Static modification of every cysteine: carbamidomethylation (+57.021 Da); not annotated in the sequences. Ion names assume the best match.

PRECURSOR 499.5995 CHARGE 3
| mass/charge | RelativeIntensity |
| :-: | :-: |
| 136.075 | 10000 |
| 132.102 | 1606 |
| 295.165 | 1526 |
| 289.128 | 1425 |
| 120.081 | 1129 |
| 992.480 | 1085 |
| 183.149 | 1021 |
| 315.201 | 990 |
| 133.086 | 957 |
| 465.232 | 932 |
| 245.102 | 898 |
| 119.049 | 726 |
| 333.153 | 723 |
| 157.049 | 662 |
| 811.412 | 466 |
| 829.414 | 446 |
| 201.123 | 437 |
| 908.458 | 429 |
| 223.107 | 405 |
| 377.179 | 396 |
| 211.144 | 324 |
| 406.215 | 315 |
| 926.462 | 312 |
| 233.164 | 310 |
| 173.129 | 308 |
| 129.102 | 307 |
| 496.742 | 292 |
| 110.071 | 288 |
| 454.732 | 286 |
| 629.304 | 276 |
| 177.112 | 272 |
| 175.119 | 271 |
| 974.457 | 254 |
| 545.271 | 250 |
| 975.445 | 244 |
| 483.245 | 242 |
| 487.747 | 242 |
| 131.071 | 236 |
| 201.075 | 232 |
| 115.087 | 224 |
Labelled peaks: imm(Y) 136.075 | y1 132.102 | y2 295.165 | imm(F) 120.081 | b8 992.480 | int(PI-CO) 183.149 | b7-H2O 811.412 | b7 829.414 | int(IS) 201.123 | int(PI) 211.144 | int(IS-CO) 173.129 | b8^2+ 496.742 | imm(H) 110.071 | b5 629.304 | b9^2+ 545.271 | b8-NH3 975.445
First choice: KHSEFISYPIYL
Match probability: 99%
Modified residues: none; Formula: C73H105N15O19; Calculated mass: 1495.7711 Da; Precursor error: +3.7 ppm; Share of listed intensity explained: 62%; Backbone bonds with an ion: 6 of 11; Measured neutral mass: 1495.777 Da; Residues the ladder does not order: K1-F5, I6-S7

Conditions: Cleaved with trypsin. Setup: Q Exactive, HCD.